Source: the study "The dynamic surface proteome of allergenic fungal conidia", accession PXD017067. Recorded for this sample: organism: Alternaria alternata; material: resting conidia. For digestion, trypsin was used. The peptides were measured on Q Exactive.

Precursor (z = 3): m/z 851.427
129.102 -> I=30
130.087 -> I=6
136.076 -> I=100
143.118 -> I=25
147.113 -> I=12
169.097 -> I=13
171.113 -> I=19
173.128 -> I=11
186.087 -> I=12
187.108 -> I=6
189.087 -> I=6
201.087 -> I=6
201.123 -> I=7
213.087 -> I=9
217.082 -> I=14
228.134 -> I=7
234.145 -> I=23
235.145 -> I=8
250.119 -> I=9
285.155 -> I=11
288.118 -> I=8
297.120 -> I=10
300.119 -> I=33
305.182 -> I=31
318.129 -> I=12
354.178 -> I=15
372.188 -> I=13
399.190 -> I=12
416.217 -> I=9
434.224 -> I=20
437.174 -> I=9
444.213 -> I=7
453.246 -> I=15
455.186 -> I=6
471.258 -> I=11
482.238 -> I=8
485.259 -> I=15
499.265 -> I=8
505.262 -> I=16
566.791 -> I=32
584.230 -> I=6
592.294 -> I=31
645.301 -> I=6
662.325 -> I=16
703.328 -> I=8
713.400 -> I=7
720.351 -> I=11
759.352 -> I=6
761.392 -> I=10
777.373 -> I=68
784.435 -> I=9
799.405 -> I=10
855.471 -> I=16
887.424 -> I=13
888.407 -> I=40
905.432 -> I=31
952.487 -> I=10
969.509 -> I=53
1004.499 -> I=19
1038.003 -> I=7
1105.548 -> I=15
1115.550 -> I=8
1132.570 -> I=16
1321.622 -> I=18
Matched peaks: 147.113 (y1) | 234.145 (y2) | 305.182 (y3) | 434.224 (y4) | 505.262 (y5) | 592.294 (y6) | 720.351 (y7) | 777.373 (y8) | 905.432 (y9) | 1004.499 (y10) | 1105.548 (y11) | 1321.622 (y13) | 171.113 (b2) | 285.155 (b3) | 372.188 (b4) | 471.258 (b5) | 713.400 (b7) | 784.435 (b8) | 855.471 (b9) | 969.509 (b10) | 485.259 (b10²⁺) | 1132.570 (b11) | 566.791 (b11²⁺) | 129.102 (y1-H2O) | 130.087 (y1-NH3) | 416.217 (y4-H2O) | 703.328 (y7-NH3) | 887.424 (y9-H2O) | 888.407 (y9-NH3) | 444.213 (y9-H2O²⁺) | 354.178 (b4-H2O) | 453.246 (b5-H2O) | 952.487 (b10-NH3) | 1115.550 (b11-NH3) | 143.118 (a2) | 169.097 (int SV-H2O) | 173.128 (int TV-CO) | 186.087 (int NA) | 187.108 (int SV) | 189.087 (int SE-CO) | 201.087 (int AE) | 201.123 (int TV) | 217.082 (int SE) | 228.134 (int VQ) | 288.118 (int SAE) | 300.119 (int SET-H2O) | 318.129 (int SET) | 136.076 (Imm-Y)
Peptide candidates:
#1 AVNSVKNAANYVSETVQGQSAEASK (0.99)
Monoisotopic mass: 2551.2514 Da | Backbone bonds with an ion: 21 of 24 | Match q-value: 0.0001 | Measured neutral mass: 2551.259 Da | Order not shown by the fragments: A1-V2, K6-N7, S13-E14